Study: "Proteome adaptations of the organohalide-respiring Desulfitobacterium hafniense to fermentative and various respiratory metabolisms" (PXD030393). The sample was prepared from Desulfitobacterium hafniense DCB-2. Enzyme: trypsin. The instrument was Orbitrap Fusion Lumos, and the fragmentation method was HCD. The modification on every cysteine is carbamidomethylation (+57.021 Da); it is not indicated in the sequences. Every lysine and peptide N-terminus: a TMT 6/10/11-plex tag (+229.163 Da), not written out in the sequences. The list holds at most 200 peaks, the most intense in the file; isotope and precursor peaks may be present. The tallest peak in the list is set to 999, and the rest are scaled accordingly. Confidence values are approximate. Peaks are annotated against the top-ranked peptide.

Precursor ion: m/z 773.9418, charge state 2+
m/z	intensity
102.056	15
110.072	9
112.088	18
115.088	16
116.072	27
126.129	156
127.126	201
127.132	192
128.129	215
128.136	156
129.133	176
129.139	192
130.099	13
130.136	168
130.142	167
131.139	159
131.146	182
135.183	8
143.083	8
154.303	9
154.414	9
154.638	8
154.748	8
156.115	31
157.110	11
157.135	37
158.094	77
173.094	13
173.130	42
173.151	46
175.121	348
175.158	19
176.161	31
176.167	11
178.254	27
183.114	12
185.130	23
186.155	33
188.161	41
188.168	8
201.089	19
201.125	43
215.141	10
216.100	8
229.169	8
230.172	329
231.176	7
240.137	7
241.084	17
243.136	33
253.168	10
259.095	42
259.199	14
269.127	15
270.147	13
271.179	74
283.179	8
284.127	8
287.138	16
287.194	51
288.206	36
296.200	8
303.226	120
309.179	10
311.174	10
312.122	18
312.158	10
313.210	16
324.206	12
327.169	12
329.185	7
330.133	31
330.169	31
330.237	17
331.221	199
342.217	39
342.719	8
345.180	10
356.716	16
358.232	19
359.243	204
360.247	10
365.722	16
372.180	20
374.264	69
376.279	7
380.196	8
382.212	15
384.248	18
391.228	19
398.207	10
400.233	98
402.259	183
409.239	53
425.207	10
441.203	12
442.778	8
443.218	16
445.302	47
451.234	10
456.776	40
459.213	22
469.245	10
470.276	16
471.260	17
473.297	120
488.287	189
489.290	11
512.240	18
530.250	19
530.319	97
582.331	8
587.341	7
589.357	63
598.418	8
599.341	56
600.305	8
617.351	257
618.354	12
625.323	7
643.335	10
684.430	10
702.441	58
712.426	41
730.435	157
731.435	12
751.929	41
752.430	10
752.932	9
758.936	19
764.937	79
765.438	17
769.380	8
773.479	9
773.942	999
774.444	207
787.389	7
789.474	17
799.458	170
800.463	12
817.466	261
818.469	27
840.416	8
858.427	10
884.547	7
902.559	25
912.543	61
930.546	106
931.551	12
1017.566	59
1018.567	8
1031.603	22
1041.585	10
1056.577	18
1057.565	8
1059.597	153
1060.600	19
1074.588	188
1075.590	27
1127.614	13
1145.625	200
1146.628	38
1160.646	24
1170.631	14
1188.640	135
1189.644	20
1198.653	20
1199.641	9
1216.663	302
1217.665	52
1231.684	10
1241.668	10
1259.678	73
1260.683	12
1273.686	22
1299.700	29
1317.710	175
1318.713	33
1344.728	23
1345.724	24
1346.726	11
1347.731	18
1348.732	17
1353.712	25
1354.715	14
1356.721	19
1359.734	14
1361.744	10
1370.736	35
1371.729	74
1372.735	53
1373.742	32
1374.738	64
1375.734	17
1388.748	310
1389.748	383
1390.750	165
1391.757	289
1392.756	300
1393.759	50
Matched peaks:
773.94	prec²⁺
175.12	y1
230.17	tag ion
1216.66	y12
817.47	b7
617.35	b5
128.13	reporter ion
774.44	prec²⁺ isotope
359.24	y3
127.13	reporter ion
1145.63	y11
331.22	b1
127.13	reporter ion
129.14	reporter ion
488.29	y4
1074.59	y10
402.26	b2
131.15	reporter ion
129.13	reporter ion
799.46	b7-H2O
130.14	reporter ion
130.14	reporter ion
131.14	reporter ion
730.44	b6
126.13	reporter ion
128.14	reporter ion
1059.60	b9
1188.64	b10
303.23	a1
473.30	b3
930.55	b8
530.32	b4
764.94	prec-H2O²⁺
158.09	y1-NH3
271.18	y2-NH3
1259.68	b11
374.26	a2
589.36	a5
912.54	b8-H2O
1017.57	y9
702.44	a6
599.34	b5-H2O
1217.67	y12 isotope
445.30	a3
201.13	SI internal
259.10	EE internal
173.13	SI-CO internal
712.43	b6-H2O
342.22	y3-NH3
1146.63	y11 isotope
157.14	AL-CO internal
288.21	y2
243.14	LE internal
330.17	SLE internal
330.13	EEA internal
818.47	b7 isotope
1075.59	y10 isotope
902.56	a8
1160.65	a10
185.13	AL internal
1031.60	a9
459.21	SLEE internal
1189.64	b10 isotope
1198.65	y12-H2O
372.18	LEE internal
201.09	EA internal
1060.60	b9 isotope
112.09	R-NH3 immonium
384.25	b2-H2O
1056.58	y10-H2O
312.12	EEA-H2O internal
765.44	prec-H2O²⁺ isotope
241.08	EE-H2O internal
471.26	y4-NH3
789.47	a7
470.28	y4-H2O
443.22	LEEA internal
115.09	AA-CO internal
287.14	AAGS internal
102.06	E immonium
1170.63	b10-H2O
173.09	EA-CO internal
1127.61	y11-H2O
1260.68	b11 isotope
618.35	b5 isotope
731.44	b6 isotope
183.11	SI-H2O internal
800.46	b7-H2O isotope
931.55	b8 isotope
157.11	y1-H2O
489.29	y4 isotope
1041.59	b9-H2O
1231.68	a11
360.25	y3 isotope
1241.67	b11-H2O
312.16	SLE-H2O internal
345.18	GSIS internal
215.14	LE-CO internal
1199.64	y12-NH3
1018.57	y9 isotope
143.08	AA internal
1057.57	y10-NH3
216.10	AGS internal
600.31	y5-NH3
231.18	tag ion isotope
329.19	AGSI internal
Hits:
#1 TAAGSISLEEALR [80%]
#2 TAAGSLSLEEALR [20%]
Leucine and isoleucine cannot be told apart here.